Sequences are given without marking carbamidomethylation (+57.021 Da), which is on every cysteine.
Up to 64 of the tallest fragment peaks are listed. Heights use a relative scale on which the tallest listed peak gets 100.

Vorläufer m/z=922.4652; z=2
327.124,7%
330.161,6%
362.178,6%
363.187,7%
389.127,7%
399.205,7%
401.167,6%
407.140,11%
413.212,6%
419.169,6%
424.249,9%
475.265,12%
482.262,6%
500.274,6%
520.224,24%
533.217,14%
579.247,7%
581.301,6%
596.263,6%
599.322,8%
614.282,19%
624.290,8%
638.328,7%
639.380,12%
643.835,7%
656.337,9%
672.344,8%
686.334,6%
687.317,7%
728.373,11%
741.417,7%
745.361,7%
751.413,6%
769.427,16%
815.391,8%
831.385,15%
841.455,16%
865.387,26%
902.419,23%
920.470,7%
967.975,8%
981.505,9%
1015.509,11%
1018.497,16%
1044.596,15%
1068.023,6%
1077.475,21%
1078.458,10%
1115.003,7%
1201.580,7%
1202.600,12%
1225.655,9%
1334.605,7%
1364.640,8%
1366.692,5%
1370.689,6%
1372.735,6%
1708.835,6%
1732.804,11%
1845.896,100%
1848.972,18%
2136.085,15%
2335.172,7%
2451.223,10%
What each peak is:
mz,ion
407.14,y4
520.22,y5 +L
1077.48,y10
413.21,b4
639.38,b6 +LL
389.13,y4-H2O
Best match: GNLQLLQNCLAVLN(deam)GDT 85%
Modified residues: deamidation on N14 | Elemental formula: C77H130N22O28S | Theoretical neutral mass: 1842.9146 Da | Precursor error: +0.7 ppm | Intensity explained: 11% | Cleavages seen: 5 of 16 | Protein: Sorting nexin-6 (Snx6, Q6P8X1) | Protein's organism: Mus musculus | Precursor neutral mass: 1842.916 Da | Stretches of unproven order: G1-Q4, N8-V12, N14-T17

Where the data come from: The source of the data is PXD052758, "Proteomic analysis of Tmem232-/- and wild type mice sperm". The sample was taken from Mus musculus. Sample details: material: sperm from caudal epididymis; time: 8 weeks old; multiplexed genotypes: Tmem232 knockout and wild type. The proteins underwent trypsin digestion. The mass spectrometer was timsTOF Pro. Charge deconvolution was applied to those fragments whose charge was readable.